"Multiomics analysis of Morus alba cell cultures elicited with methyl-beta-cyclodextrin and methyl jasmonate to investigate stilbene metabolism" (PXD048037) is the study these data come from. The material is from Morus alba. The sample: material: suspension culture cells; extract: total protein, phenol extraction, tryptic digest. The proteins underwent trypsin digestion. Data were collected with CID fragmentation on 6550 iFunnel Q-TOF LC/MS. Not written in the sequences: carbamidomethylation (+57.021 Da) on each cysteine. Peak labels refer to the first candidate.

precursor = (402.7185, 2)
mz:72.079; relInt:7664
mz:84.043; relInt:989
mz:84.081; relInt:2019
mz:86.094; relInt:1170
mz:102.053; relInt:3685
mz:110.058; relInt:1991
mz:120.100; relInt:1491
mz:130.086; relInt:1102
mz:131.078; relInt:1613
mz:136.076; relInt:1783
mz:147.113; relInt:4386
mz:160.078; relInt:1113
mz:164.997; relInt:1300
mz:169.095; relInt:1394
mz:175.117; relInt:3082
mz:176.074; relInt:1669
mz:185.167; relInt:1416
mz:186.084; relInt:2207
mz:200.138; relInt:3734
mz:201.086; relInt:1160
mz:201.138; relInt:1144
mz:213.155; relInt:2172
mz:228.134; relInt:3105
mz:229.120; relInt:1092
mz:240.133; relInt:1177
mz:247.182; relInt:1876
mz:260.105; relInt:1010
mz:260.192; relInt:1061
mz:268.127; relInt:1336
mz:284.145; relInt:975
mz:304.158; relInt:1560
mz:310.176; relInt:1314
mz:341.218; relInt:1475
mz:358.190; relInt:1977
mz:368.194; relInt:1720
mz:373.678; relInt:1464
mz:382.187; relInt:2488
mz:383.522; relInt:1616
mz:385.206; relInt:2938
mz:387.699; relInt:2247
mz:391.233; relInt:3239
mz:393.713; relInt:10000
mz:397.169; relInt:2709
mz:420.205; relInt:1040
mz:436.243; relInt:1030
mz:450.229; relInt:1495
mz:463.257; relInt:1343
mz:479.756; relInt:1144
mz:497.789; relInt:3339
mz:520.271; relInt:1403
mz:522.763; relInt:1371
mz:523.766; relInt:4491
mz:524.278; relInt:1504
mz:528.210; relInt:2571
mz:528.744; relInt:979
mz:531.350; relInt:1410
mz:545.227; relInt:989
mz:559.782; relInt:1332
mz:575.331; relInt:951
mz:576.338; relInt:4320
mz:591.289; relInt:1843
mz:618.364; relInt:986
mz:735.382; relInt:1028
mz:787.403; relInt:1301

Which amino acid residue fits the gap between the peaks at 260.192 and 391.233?
The match is methionine (M): gap 131.041, residue mass 131.040.

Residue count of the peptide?
Its length is 7 residues.

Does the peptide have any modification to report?
Negative.

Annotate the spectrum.
72.079	immonium V
84.043	immonium E-H2O
84.081	immonium K-NH3
86.094	immonium L/I
102.053	immonium E
130.086	y1-NH3
147.113	y1
186.084	b2
260.192	y2
268.127	b3-NH3
310.176	y5^2
391.233	y3
393.713	p-H2O^2
397.169	b4-NH3
520.271	y4
528.210	b5-NH3
545.227	b5

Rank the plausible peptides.
1. QGVEMLK, probability 95%

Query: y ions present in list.
y1, y2, y3, y4 and y5.

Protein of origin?
YTH domain-containing family protein (L484_003931, W9QYM7, Morus notabilis), residues 484 to 490.

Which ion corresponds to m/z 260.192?
Identity of m/z 260.192: y2 - the last 2 residues (LK), charge 1+.